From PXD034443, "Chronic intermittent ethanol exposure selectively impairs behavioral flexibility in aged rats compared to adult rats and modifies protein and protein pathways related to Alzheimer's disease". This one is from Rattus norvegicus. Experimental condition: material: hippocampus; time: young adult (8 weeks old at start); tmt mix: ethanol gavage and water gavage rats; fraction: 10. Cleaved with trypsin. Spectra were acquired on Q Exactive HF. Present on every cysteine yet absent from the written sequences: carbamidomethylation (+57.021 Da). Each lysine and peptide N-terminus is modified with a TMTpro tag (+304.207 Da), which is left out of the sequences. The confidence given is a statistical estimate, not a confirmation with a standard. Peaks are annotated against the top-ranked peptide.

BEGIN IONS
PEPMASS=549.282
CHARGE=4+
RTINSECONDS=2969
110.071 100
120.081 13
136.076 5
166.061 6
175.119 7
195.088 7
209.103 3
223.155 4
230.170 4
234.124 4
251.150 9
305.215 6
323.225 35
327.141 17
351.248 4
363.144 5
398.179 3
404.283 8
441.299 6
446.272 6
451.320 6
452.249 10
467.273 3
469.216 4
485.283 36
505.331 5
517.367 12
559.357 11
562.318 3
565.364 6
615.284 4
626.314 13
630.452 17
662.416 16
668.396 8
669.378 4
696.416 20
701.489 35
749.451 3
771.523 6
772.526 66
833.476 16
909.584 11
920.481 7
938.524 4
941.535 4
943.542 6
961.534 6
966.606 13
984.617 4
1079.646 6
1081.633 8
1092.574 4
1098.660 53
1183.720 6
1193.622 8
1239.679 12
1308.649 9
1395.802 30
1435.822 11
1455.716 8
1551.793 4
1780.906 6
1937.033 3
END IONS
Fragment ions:
y1: 175.119
y4: 446.272
y5: 559.357
y6: 696.416
y7: 833.476
y8: 961.534
y9: 1092.574
y10: 1193.622
y11: 1308.649
y12: 1455.716
b3: 626.314
b3-CH4SO: 562.318
H immonium: 110.071
F immonium: 120.081
tag ion: 305.215
Best match: SSM(ox)LFDTMQHHLALSR, 99%
Modifications: oxidation on M3; Calculated monoisotopic mass: 2193.0995 Da; Bonds covered: 11 of 15; Species: Rattus norvegicus